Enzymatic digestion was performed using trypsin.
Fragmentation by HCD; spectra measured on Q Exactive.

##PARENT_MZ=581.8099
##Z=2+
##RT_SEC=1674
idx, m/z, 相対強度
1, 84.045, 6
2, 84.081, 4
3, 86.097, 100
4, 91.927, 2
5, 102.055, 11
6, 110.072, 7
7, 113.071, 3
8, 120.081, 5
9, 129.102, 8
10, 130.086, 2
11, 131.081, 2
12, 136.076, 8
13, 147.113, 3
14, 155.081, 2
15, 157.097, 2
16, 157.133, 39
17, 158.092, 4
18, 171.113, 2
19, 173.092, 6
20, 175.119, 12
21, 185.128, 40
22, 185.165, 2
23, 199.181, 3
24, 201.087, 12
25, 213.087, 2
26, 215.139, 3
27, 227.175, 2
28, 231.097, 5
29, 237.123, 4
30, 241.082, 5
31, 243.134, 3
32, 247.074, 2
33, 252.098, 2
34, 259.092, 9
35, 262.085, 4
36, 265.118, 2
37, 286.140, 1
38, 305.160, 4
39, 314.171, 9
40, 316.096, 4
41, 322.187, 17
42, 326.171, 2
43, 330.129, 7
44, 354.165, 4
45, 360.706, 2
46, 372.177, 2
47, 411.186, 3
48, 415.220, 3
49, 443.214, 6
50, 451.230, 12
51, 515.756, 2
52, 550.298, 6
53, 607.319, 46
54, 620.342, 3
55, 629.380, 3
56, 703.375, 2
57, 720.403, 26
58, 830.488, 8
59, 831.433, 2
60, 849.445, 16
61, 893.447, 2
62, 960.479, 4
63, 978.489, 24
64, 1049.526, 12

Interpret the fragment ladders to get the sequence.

With a charge of 2+, the precursor at m/z 581.8099 amounts to 1161.605 Da as a neutral molecule.

For the y series, read from the C-terminus and start from water plus a proton (19.018):
y1 175.119: +156.101 = R
y2 322.187: +147.068 = F
y3 451.230: +129.043 = E
y4 550.298: +99.068 = V
y5 607.319: +57.021 = G
y6 720.403: +113.084 = L/I
y7 849.445: +129.042 = E
y8 978.489: +129.044 = E
y9 1049.526: +71.037 = A
Difference between MH+ and the last y ion: 113.09 = L/I

b series, N-terminal residue first, counted from a proton (1.007):
b2 185.128: +184.121 = tentatively A + L/I, order unknown
b3 314.171: +129.043 = E
b4 443.214: +129.043 = E

We match the spectrum to LAEELGVEFR, calculated mass 1161.603 Da. The ladders do not distinguish L from I.

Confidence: 99%
Fragment ions: 84.045 is immonium E-H2O | 86.097 is immonium L/I | 102.055 is immonium E | 120.081 is immonium F | 129.102 is internal-GV-CO | 157.097 is internal-GV | 157.133 is a2+ | 158.092 is y1-NH3+ | 171.113 is internal-LG | 173.092 is internal-AE-CO | 175.119 is y1+ | 185.128 is b2+ | 201.087 is internal-AE | 215.139 is internal-EL-CO | 231.097 is internal-EE-CO | 241.082 is internal-EE-H2O | 243.134 is internal-EL | 259.092 is internal-EE | 286.140 is internal-GVE | 305.160 is y2-NH3+ | 314.171 is b3+ | 322.187 is y2+ | 330.129 is internal-AEE | 354.165 is internal-EEL-H2O | 360.706 is y6++ | 372.177 is internal-EEL | 415.220 is a4+ | 443.214 is b4+ | 451.230 is y3+ | 550.298 is y4+ | 607.319 is y5+ | 703.375 is y6-NH3+ | 720.403 is y6+ | 831.433 is y7-H2O+ | 849.445 is y7+ | 960.479 is y8-H2O+ | 978.489 is y8+ | 1049.526 is y9+